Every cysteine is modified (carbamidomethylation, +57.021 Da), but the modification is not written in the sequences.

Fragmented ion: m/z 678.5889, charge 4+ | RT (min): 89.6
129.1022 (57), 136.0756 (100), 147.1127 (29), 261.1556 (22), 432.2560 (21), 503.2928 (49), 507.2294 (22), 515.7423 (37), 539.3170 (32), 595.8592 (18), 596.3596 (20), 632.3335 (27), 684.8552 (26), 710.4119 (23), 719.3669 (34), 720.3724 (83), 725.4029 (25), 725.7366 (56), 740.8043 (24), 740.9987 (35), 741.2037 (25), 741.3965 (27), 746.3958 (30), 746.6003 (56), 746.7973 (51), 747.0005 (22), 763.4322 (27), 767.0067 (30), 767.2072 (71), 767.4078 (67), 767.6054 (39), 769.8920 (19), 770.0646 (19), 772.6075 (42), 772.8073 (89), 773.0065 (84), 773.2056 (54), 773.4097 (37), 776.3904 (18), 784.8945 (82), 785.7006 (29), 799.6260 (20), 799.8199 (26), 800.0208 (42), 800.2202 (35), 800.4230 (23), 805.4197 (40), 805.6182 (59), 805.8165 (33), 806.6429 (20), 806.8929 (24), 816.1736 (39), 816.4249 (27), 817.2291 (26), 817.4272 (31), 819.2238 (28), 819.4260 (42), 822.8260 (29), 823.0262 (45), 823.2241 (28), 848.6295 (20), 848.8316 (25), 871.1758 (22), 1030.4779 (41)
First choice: KFGHSMLDNIEAAYARQVQQYNK
Confidence: 0.90
Chemical formula: C119H183N35O36S
Calculated mass: 2710.3286 Da
Matched intensity: 21%
Cleavages seen: 6 of 22
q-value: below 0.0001
Species: Trichoplusia ni
Measured neutral mass: 2710.326 Da
Stretches of unproven order: K1-N9, A13-Y21
What each peak is: {"y1": 147.1127, "y2": 261.1556, "y11^2+": 684.8552, "y12^2+": 720.3724, "y13^2+": 784.8945, "b9": 1030.4779, "b9^2+": 515.7423, "y1-18": 129.1022, "b9-17^2+": 507.2294, "imm. Y": 136.0756}

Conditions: The sample was taken from Trichoplusia ni. Experimental condition: strain: High Five cells; material: purified recombinant human UBR4/KCMF1/CALM1 complex with copurified insect proteins; extract: HisTrap affinity and size-exclusion purification. Proteins were subjected to digestion with trypsin. MS2 spectra: HCD, acquired on Orbitrap Exploris 480.